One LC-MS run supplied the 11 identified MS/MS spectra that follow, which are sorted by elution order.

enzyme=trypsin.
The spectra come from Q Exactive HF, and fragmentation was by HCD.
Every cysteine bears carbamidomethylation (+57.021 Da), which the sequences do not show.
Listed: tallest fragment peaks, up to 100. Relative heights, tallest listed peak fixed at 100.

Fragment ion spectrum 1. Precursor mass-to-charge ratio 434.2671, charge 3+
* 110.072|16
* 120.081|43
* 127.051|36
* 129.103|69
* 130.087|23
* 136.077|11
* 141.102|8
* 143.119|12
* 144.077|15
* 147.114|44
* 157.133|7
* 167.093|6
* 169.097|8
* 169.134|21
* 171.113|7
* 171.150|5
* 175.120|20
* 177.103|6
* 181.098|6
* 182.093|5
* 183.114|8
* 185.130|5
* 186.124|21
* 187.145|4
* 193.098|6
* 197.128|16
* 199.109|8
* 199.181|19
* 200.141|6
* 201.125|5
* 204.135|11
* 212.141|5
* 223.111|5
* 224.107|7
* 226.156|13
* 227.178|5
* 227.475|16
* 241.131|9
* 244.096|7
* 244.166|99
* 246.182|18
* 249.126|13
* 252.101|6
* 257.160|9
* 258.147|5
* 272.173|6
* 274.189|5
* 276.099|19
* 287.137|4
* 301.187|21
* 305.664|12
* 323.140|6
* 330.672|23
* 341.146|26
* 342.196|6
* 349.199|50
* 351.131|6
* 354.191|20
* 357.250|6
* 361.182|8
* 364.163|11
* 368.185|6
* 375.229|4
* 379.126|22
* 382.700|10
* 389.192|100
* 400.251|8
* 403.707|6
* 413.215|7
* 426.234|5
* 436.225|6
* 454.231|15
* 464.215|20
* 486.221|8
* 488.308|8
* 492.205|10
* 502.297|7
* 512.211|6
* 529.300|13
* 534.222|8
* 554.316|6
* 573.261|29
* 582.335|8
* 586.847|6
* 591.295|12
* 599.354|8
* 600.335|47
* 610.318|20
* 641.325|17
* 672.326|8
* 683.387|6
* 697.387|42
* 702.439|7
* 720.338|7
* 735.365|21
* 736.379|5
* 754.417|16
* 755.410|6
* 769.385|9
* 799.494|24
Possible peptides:
1. KSTGKPTLIEVK	90%
Theoretical neutral mass: 1299.7762 Da | Precursor error: +2.5 ppm | Bond coverage: 7 of 11
Assignments: y1+ 147.114 | y2+ 246.182 | y3+ 375.229 | y4+ 488.308 | y6+ 702.439 | y7+ 799.494 | y7++ 400.251 | y11++ 586.847 | b5+ 502.297 | b6+ 599.354 | y1-H2O+ 129.103 | y1-NH3+ 130.087 | b2-NH3+ 199.109 | b6-NH3+ 582.335 | b7-NH3++ 342.196

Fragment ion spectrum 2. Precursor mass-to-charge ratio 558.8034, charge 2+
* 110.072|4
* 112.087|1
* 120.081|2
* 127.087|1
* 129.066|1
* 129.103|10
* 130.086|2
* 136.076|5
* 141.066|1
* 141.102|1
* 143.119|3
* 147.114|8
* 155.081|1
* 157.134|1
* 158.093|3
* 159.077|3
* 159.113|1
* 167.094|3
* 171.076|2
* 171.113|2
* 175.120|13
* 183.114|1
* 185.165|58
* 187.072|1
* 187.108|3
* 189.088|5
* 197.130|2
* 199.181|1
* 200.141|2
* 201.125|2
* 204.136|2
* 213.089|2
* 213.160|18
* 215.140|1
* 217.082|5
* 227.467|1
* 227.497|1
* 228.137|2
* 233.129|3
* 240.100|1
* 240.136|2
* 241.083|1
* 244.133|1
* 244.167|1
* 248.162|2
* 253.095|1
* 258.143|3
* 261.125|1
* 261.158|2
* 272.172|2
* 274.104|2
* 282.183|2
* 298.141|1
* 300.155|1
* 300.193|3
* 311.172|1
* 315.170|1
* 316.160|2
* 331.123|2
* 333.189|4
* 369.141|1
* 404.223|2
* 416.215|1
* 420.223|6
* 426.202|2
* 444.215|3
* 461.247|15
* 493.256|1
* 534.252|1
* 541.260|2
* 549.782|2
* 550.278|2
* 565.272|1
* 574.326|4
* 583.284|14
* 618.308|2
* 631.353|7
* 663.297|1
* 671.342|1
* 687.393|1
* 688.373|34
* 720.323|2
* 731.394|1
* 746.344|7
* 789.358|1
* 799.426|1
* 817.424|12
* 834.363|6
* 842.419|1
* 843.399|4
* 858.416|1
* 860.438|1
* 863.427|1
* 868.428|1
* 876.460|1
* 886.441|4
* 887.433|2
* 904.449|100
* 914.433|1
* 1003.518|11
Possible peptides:
1. IVSEGGIGAGTR	99%
Theoretical neutral mass: 1115.5935 Da | Precursor error: -1.1 ppm | Bond coverage: 10 of 11
Assignments: y1+ 175.120 | y3+ 333.189 | y4+ 404.223 | y5+ 461.247 | y6+ 574.326 | y7+ 631.353 | y8+ 688.373 | y9+ 817.424 | y10+ 904.449 | y11+ 1003.518 | b2+ 213.160 | b3+ 300.193 | y1-NH3+ 158.093 | y3-NH3+ 316.160 | y8-NH3+ 671.342 | y10-H2O+ 886.441 | y11-H2O++ 493.256 | b3-H2O+ 282.183 | a2+ 185.165 | internal GA 129.066 | internal GT-H2O 141.066 | internal GI-CO 143.119 | internal GT 159.077 | internal VS-CO 159.113 | internal GI 171.113 | internal EG 187.072 | internal VS 187.108 | internal SE-CO 189.088 | internal SE 217.082 | internal GGI 228.137 | internal SEG 274.104 | internal SEGG 331.123 | immonium R-NH3 112.087
Another precursor seems to contribute: KFEEEGNPYYSSAR/3 at m/z 559.59, with y4+ 420.223 | y5+ 583.284 | b5+ 663.297 | b6+ 720.323 | y6+ 746.344 | b7+ 834.363 | y7+ 843.399

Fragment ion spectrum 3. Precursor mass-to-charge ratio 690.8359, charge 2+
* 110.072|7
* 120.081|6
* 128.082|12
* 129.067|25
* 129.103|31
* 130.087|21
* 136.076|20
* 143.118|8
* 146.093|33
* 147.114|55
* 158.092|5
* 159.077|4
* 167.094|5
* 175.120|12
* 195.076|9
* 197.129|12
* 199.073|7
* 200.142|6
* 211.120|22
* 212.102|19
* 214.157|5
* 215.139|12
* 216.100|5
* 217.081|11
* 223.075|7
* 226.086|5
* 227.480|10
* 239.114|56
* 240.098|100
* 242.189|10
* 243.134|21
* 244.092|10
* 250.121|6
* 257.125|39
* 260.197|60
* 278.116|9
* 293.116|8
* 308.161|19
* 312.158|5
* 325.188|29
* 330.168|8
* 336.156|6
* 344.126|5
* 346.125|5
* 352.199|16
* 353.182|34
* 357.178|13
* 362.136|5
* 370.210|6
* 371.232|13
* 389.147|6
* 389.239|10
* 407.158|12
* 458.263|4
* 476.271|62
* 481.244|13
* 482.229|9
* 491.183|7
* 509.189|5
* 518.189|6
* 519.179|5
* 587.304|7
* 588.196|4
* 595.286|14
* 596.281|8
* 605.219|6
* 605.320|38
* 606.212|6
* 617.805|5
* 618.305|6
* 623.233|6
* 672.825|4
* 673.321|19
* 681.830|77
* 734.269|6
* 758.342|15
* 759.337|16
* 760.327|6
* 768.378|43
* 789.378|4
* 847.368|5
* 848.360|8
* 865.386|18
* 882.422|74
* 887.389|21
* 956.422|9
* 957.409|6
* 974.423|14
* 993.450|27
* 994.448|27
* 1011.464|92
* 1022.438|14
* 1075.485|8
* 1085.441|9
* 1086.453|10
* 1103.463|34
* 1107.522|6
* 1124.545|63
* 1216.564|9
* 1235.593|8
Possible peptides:
1. QQIENYESELK	99%
Theoretical neutral mass: 1379.6569 Da | Precursor error: +0.3 ppm | Bond coverage: 9 of 10
Assignments: y1+ 147.114 | y2+ 260.197 | y3+ 389.239 | y4+ 476.271 | y5+ 605.320 | y6+ 768.378 | y7+ 882.422 | y8+ 1011.464 | y9+ 1124.545 | b2+ 257.125 | b3+ 370.210 | y1-H2O+ 129.103 | y1-NH3+ 130.087 | y2-H2O+ 242.189 | y3-H2O+ 371.232 | y4-H2O+ 458.263 | y5-H2O+ 587.304 | y7-NH3+ 865.386 | y8-H2O+ 993.450 | y8-NH3+ 994.448 | y9-NH3+ 1107.522 | y10-NH3+ 1235.593 | y10-H2O++ 617.805 | b2-H2O+ 239.114 | b2-NH3+ 240.098 | b3-H2O+ 352.199 | b3-NH3+ 353.182 | b4-H2O+ 481.244 | b4-NH3+ 482.229 | b5-H2O+ 595.286 | b6-H2O+ 758.342 | b6-NH3+ 759.337 | b7-H2O+ 887.389 | b8-H2O+ 974.423 | b9-H2O+ 1103.463 | b10-H2O+ 1216.564 | precursor-H2O++ 681.830 | internal ES-H2O 199.073 | internal IE-CO 215.139 | internal EN-CO 216.100 | internal ES 217.081 | internal IE 243.134 | internal EN 244.092 | internal NY-CO 250.121 | internal NY 278.116 | internal YE 293.116 | internal SEL-H2O 312.158 | internal SEL 330.168 | internal ESE 346.125 | internal IEN 357.178 | internal ENY-H2O 389.147 | internal ENY 407.158 | internal YESE 509.189 | immonium Y 136.076 | y10-H2O++ M+1 618.305

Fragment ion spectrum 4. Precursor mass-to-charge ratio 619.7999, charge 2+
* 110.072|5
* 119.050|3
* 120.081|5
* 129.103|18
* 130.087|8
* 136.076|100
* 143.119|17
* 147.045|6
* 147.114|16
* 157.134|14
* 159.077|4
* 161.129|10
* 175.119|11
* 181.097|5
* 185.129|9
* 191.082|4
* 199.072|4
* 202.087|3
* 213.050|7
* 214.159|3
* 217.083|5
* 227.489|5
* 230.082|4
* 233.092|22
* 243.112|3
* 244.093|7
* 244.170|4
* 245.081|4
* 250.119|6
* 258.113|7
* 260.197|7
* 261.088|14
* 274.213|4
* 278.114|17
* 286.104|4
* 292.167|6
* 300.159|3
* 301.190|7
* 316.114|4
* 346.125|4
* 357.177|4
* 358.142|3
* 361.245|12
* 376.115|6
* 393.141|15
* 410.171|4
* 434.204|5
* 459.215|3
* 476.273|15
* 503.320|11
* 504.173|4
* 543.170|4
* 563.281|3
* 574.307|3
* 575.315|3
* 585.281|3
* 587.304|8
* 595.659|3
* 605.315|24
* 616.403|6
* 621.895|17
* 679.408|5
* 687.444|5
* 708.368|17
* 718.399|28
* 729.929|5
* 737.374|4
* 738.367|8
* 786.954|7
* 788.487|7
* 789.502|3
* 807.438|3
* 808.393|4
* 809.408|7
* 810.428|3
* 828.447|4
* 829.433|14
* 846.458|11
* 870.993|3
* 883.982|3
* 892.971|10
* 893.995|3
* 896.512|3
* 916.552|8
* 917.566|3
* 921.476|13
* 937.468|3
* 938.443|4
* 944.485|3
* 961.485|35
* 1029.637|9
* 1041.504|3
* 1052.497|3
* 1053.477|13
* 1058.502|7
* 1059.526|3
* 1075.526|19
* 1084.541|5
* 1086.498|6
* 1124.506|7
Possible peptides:
1. YNDQLEDTLK	99%
Theoretical neutral mass: 1237.5826 Da | Precursor error: +2.1 ppm | Bond coverage: 9 of 9
Assignments: y1+ 147.114 | y2+ 260.197 | y3+ 361.245 | y4+ 476.273 | y5+ 605.315 | y6+ 718.399 | y7+ 846.458 | y8+ 961.485 | y9+ 1075.526 | b2+ 278.114 | b3+ 393.141 | y1-H2O+ 129.103 | y1-NH3+ 130.087 | y5-H2O+ 587.304 | y7-H2O+ 828.447 | y7-NH3+ 829.433 | y9-NH3+ 1058.502 | b2-NH3+ 261.088 | b3-NH3+ 376.115 | b4-NH3+ 504.173 | a2+ 250.119 | internal DT-H2O 199.072 | internal DT 217.083 | internal DQ 244.093 | internal EDT 346.125 | internal DQL 357.177 | immonium Y 136.076

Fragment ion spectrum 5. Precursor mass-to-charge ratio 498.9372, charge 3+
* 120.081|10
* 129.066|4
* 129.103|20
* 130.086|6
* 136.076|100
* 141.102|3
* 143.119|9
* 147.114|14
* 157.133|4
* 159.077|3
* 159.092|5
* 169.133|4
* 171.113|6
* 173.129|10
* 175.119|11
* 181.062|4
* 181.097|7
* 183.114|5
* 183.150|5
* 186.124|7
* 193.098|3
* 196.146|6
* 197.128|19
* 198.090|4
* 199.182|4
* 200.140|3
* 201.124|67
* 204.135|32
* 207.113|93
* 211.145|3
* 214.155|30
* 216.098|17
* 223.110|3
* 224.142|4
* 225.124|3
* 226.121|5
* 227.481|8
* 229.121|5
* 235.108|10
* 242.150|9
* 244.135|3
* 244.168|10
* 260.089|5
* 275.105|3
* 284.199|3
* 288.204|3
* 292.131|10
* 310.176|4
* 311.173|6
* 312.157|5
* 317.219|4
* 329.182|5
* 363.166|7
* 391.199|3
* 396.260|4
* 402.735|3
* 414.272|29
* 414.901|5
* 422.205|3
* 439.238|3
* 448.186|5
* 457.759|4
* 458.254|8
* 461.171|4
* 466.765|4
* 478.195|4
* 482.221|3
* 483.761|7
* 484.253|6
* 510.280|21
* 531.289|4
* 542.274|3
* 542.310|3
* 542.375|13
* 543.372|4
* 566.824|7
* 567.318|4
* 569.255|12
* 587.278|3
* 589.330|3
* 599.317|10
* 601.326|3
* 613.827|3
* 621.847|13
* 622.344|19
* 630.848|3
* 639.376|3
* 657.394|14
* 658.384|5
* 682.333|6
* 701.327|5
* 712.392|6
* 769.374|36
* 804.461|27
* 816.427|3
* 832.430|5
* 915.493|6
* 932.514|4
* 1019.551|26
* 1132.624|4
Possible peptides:
1. AYQISQFDKPIGK	99%
Theoretical neutral mass: 1493.7878 Da | Precursor error: +1.3 ppm | Bond coverage: 12 of 12
Assignments: y1+ 147.114 | y2+ 204.135 | y3+ 317.219 | y4+ 414.272 | y5+ 542.375 | y6+ 657.394 | y7+ 804.461 | y7++ 402.735 | y8+ 932.514 | y8++ 466.765 | y9+ 1019.551 | y9++ 510.280 | y10+ 1132.624 | y10++ 566.824 | y11++ 630.848 | y12++ 712.392 | b2+ 235.108 | b3+ 363.166 | y1-H2O+ 129.103 | y1-NH3+ 130.086 | y2-H2O+ 186.124 | y4-H2O+ 396.260 | y6-H2O+ 639.376 | y8-NH3+ 915.493 | y8-H2O++ 457.759 | y8-NH3++ 458.254 | y11-H2O++ 621.847 | y11-NH3++ 622.344 | a2+ 207.113 | internal IG-CO 143.119 | internal IG 171.113 | internal IS-CO 173.129 | internal IS-H2O 183.114 | internal PI-CO 183.150 | internal SQ-H2O 198.090 | internal IS 201.124 | internal PI 211.145 | internal QI-CO 214.155 | internal SQ 216.098 | internal QI 242.150 | internal YQ 292.131 | internal QIS-H2O 311.173 | internal QIS 329.182 | internal FDK 391.199 | internal SQFD 478.195 | immonium F 120.081 | immonium Y 136.076

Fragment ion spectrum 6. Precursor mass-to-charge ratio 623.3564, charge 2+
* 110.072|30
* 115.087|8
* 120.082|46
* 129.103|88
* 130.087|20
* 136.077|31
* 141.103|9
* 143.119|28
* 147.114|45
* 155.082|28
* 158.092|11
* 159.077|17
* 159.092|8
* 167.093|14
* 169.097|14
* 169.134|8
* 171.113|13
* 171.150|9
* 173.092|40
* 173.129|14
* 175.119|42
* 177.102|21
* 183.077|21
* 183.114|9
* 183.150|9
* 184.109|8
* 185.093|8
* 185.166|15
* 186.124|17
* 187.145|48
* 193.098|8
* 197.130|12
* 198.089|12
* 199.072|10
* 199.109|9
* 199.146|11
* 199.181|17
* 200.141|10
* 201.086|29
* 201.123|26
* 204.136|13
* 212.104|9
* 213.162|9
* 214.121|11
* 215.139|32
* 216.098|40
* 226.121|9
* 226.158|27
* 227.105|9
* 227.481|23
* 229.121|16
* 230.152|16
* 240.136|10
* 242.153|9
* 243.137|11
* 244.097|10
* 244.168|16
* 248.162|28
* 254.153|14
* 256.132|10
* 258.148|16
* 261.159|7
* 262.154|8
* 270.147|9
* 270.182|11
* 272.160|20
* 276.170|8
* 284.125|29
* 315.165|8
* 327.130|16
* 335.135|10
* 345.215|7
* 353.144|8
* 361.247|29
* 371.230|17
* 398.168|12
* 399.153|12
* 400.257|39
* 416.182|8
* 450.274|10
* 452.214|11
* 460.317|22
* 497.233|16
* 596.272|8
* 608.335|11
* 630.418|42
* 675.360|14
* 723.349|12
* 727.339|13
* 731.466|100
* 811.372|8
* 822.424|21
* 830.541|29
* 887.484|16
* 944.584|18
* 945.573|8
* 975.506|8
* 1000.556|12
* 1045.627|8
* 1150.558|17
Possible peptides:
1. EATNVTGIVLTK	99%
Theoretical neutral mass: 1244.6976 Da | Precursor error: +0.5 ppm | Bond coverage: 9 of 11
Assignments: y1+ 147.114 | y2+ 248.162 | y3+ 361.247 | y4+ 460.317 | y6+ 630.418 | y7+ 731.466 | y8+ 830.541 | y9+ 944.584 | y10+ 1045.627 | b2+ 201.086 | b4+ 416.182 | y1-H2O+ 129.103 | y1-NH3+ 130.087 | y2-H2O+ 230.152 | b2-H2O+ 183.077 | b3-H2O+ 284.125 | b4-H2O+ 398.168 | b4-NH3+ 399.153 | b5-H2O+ 497.233 | a2+ 173.092 | internal VTG-H2O 240.136 | internal TGI-H2O 254.153 | internal VTG 258.148 | internal GIV 270.182 | internal TGI 272.160 | internal TNV 315.165 | internal VTGI 371.230

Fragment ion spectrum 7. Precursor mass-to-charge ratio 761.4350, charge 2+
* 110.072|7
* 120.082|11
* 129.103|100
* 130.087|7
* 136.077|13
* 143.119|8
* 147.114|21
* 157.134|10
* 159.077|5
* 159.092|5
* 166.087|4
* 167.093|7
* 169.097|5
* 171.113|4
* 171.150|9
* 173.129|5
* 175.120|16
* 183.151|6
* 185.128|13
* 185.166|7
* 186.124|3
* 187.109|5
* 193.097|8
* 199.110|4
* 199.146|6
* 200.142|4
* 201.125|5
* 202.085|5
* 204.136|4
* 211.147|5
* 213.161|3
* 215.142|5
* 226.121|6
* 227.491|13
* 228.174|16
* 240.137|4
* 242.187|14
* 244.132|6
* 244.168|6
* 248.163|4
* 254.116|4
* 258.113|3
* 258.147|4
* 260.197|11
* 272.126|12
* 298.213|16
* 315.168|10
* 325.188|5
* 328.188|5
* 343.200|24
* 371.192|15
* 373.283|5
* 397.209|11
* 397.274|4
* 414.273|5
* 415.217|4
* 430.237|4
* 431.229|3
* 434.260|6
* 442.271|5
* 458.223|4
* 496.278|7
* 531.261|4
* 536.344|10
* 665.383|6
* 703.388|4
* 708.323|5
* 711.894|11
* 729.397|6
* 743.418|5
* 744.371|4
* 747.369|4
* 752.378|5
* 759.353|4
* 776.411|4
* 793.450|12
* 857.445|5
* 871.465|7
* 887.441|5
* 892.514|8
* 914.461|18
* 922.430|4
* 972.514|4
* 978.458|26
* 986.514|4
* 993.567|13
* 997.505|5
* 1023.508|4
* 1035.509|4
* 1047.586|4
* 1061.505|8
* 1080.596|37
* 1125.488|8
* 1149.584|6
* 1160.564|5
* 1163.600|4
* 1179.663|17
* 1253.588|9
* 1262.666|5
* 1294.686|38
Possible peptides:
1. VKDVSTVQEYLLK	99%
Theoretical neutral mass: 1520.8450 Da | Precursor error: +6.9 ppm | Bond coverage: 12 of 12
Assignments: y1+ 147.114 | y2+ 260.197 | y3+ 373.283 | y4+ 536.344 | y5+ 665.383 | y6+ 793.450 | y7+ 892.514 | y8+ 993.567 | y9+ 1080.596 | y10+ 1179.663 | y11+ 1294.686 | y12++ 711.894 | b2+ 228.174 | b3+ 343.200 | b4+ 442.271 | b9+ 986.514 | b10+ 1149.584 | b11+ 1262.666 | y1-H2O+ 129.103 | y1-NH3+ 130.087 | y2-H2O+ 242.187 | y6-NH3+ 776.411 | y12-NH3++ 703.388 | b2-NH3+ 211.147 | b3-H2O+ 325.188 | a4+ 414.273 | internal TVQE 458.223 | immonium Y 136.077

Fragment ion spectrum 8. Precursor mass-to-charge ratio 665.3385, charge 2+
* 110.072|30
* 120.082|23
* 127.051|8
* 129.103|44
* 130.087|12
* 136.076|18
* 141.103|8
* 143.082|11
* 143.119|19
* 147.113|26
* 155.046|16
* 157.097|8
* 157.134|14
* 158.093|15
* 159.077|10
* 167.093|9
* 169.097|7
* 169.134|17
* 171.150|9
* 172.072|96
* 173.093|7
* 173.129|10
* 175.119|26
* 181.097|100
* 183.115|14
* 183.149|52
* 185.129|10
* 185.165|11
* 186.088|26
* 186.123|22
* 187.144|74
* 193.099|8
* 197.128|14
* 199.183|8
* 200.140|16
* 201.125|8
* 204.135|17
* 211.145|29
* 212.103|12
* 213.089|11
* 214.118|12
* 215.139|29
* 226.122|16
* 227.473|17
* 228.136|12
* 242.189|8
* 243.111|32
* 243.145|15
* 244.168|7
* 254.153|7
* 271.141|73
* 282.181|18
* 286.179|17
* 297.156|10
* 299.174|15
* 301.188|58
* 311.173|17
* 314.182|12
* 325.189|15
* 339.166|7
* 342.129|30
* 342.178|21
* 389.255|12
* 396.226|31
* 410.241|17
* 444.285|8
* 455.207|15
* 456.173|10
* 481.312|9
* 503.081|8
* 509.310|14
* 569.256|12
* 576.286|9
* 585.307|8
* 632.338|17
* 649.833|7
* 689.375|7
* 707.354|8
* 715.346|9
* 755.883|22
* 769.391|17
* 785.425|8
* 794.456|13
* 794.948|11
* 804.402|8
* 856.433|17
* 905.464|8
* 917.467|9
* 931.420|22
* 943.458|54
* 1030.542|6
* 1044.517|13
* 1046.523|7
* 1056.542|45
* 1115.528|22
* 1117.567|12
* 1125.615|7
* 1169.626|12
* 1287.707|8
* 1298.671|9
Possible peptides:
1. TIALSEGNYFSK	90%
Theoretical neutral mass: 1328.6612 Da | Precursor error: +0.9 ppm | Bond coverage: 5 of 11
Assignments: y1+ 147.113 | y6+ 715.346 | y8+ 931.420 | y9+ 1044.517 | y10+ 1115.528 | b2+ 215.139 | b3+ 286.179 | y1-H2O+ 129.103 | y1-NH3+ 130.087 | b2-H2O+ 197.128 | a2+ 187.144 | immonium F 120.082 | immonium Y 136.076

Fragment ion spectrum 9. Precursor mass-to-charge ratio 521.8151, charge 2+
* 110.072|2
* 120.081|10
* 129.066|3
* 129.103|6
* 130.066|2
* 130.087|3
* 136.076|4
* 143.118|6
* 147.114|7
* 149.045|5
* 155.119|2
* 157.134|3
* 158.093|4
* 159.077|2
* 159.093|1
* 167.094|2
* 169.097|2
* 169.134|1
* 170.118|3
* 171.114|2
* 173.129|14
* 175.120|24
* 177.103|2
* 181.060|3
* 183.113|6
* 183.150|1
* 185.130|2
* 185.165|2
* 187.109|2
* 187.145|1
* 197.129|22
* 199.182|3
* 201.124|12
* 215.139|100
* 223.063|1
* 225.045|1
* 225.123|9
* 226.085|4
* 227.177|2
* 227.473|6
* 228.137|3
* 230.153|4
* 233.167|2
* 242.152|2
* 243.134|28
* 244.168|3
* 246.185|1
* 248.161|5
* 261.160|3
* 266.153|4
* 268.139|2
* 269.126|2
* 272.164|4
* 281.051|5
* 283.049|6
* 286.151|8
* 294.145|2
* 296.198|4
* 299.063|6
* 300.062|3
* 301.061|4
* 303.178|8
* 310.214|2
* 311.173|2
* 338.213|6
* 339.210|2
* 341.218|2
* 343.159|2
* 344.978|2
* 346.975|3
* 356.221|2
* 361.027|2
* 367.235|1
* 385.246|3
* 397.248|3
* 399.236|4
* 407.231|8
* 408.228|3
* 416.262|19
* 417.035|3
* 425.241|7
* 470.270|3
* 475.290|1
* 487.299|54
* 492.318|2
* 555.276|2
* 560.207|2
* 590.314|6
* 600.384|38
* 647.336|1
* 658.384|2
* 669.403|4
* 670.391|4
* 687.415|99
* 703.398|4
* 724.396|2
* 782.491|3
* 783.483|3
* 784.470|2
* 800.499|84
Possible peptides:
1. EILSLALQR	99%
Theoretical neutral mass: 1041.6182 Da | Precursor error: -2.5 ppm | Bond coverage: 7 of 8
Assignments: y1+ 175.120 | y2+ 303.178 | y3+ 416.262 | y4+ 487.299 | y5+ 600.384 | y6+ 687.415 | y7+ 800.499 | b2+ 243.134 | b3+ 356.221 | y1-NH3+ 158.093 | y2-NH3+ 286.151 | y3-NH3+ 399.236 | y4-NH3+ 470.270 | y6-H2O+ 669.403 | y6-NH3+ 670.391 | y7-H2O+ 782.491 | b2-H2O+ 225.123 | b4-H2O+ 425.241 | a2+ 215.139 | internal LA-CO 157.134 | internal LS-CO 173.129 | internal LS-H2O 183.113 | internal LA 185.130 | internal IL-CO 199.182 | internal LS 201.124 | internal IL 227.177 | internal LQ 242.152 | internal SLA 272.164 | internal LSLA 385.246

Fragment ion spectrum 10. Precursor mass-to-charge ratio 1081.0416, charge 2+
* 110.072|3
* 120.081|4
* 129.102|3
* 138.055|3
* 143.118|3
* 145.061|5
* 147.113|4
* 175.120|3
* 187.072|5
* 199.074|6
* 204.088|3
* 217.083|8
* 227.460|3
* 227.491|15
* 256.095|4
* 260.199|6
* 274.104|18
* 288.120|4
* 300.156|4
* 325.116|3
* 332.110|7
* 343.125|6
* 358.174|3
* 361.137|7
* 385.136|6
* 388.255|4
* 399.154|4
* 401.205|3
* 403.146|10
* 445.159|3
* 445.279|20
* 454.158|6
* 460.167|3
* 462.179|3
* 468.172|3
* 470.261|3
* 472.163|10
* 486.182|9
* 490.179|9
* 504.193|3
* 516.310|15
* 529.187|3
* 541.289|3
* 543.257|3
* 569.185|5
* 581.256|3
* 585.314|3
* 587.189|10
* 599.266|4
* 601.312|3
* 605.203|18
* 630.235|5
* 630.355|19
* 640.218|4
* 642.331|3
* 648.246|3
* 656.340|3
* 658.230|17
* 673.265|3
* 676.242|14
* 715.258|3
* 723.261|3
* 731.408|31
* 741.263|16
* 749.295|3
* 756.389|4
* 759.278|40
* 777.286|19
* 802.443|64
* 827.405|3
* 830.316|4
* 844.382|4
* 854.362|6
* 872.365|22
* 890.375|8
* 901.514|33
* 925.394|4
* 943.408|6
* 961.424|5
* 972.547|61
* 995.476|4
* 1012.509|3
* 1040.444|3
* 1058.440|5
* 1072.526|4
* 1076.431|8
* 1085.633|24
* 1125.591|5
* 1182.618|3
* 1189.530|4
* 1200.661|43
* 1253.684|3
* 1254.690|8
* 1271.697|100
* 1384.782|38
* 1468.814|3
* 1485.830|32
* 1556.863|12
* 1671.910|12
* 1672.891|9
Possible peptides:
1. SGESEDATIADIAVATNAGQIK	99%
Theoretical neutral mass: 2160.0546 Da | Precursor error: +6.5 ppm | Bond coverage: 20 of 21
Assignments: y1+ 147.113 | y2+ 260.199 | y3+ 388.255 | y4+ 445.279 | y5+ 516.310 | y6+ 630.355 | y7+ 731.408 | y8+ 802.443 | y9+ 901.514 | y10+ 972.547 | y11+ 1085.633 | y12+ 1200.661 | y13+ 1271.697 | y14+ 1384.782 | y15+ 1485.830 | y16+ 1556.863 | y17+ 1671.910 | b2+ 145.061 | b3+ 274.104 | b4+ 361.137 | b5+ 490.179 | b6+ 605.203 | b7+ 676.242 | b8+ 777.286 | b9+ 890.375 | b10+ 961.424 | b11+ 1076.431 | b12+ 1189.530 | y1-H2O+ 129.102 | y13-H2O+ 1253.684 | y13-NH3+ 1254.690 | y15-NH3+ 1468.814 | b3-H2O+ 256.095 | b4-H2O+ 343.125 | b5-H2O+ 472.163 | b6-H2O+ 587.189 | b7-H2O+ 658.230 | b8-H2O+ 759.278 | b9-H2O+ 872.365 | b10-H2O+ 943.408 | b11-H2O+ 1058.440 | a7+ 648.246 | a8+ 749.295 | precursor-NH3++ 1072.526 | internal GE 187.072 | internal ES-H2O 199.074 | internal ES 217.083 | internal DAT 288.120 | internal IAD 300.156 | internal SED 332.110 | internal ATNA 358.174 | internal DATI 401.205 | internal GESE 403.146

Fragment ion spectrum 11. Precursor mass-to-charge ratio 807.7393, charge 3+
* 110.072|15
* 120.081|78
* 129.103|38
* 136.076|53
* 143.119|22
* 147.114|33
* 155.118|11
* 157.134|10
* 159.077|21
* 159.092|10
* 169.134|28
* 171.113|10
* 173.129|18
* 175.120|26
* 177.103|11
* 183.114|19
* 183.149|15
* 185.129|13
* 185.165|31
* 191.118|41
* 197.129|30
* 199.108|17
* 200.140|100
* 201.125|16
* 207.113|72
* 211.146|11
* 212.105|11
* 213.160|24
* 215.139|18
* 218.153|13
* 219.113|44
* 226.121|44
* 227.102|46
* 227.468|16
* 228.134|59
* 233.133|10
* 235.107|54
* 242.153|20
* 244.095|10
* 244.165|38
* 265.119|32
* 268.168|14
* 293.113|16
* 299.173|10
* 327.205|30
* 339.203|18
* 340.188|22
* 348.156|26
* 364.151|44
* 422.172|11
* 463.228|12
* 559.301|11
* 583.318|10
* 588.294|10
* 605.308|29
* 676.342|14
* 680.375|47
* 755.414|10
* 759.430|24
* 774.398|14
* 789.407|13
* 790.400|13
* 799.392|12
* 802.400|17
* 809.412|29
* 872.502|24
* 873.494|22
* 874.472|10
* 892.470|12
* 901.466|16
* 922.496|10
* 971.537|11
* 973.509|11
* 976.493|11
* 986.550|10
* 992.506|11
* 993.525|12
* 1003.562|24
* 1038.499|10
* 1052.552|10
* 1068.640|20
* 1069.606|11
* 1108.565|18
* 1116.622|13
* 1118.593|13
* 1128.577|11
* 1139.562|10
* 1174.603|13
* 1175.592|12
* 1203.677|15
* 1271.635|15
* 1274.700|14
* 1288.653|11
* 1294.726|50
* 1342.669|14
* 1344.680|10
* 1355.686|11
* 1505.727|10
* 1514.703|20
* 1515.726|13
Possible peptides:
1. AYELPQLTYAYDALEPHIDAK	99%
Theoretical neutral mass: 2420.1900 Da | Precursor error: +2.5 ppm | Bond coverage: 14 of 20
Assignments: y1+ 147.114 | y2+ 218.153 | y5+ 583.318 | y6+ 680.375 | y7+ 809.412 | y8+ 922.496 | y9+ 993.525 | y10+ 1108.565 | y11+ 1271.635 | y12+ 1342.669 | y13+ 1505.727 | y20++ 1175.592 | b2+ 235.107 | b3+ 364.151 | y1-H2O+ 129.103 | y2-H2O+ 200.140 | y2-NH3+ 201.125 | y9-NH3+ 976.493 | a2+ 207.113 | internal LPQ 339.203 | internal ELP 340.188 | internal PHID 463.228 | immonium H 110.072 | immonium Y 136.076